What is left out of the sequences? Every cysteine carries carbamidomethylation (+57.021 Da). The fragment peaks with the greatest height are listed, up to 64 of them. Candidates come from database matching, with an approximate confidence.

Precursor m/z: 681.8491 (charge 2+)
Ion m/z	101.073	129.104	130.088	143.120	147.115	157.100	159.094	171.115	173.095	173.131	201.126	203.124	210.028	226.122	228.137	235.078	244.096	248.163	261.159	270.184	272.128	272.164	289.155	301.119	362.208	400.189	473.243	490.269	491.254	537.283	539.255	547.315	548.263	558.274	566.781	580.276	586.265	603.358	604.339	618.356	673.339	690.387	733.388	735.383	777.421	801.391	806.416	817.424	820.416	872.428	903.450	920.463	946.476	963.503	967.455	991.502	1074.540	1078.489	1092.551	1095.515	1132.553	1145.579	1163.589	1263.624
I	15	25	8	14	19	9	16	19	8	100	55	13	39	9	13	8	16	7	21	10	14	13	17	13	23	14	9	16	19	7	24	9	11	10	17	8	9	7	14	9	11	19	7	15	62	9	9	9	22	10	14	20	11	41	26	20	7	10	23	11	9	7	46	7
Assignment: VGDQWSSIQTNK (secure, 99%)
PTMs: none | Precursor mass error: +19.1 ppm | Explained intensity: 34% | Cleavages seen: 11 of 11 | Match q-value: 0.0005 | From protein: YlqD protein (ylqD, A0A1D2KR86) | Protein positions: 104-115 | Organism: Brochothrix thermosphacta | Observed mass: 1361.684 Da | Order taken from the database: none
Fragment annotation: 147.115 is y1, 261.159 is y2, 362.208 is y3, 490.269 is y4, 603.358 is y5, 690.387 is y6, 777.421 is y7, 963.503 is y8, 1263.624 is y11, 157.100 is b2, 272.128 is b3, 400.189 is b4, 586.265 is b5, 130.088 is y1-17, 473.243 is y4-17, 946.476 is y8-17, 1074.540 is y9-17, 537.283 is y9-18^2, 129.104 is a2, 558.274 is a5, 301.119 is GDQ internal, 101.073 is imm(Q), 159.094 is imm(W)
Probable co-eluting peptide: GLVQM[+15.9949]SDAGELTK [z=2] - 171.115 is b2, 248.163 is y2, 270.184 is b3, 547.315 is y5, 618.356 is y6, 733.388 is y7, 820.416 is y8, 967.455 is y9, 1095.515 is y10

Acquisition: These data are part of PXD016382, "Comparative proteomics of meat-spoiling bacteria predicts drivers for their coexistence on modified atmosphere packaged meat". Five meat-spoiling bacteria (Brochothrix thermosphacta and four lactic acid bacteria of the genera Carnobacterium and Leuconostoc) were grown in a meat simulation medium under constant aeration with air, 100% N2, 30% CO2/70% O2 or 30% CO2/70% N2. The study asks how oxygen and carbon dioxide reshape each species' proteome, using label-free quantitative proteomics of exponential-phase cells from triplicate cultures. The protein sample was treated with trypsin for digestion. Setup: Q Exactive HF-X, HCD.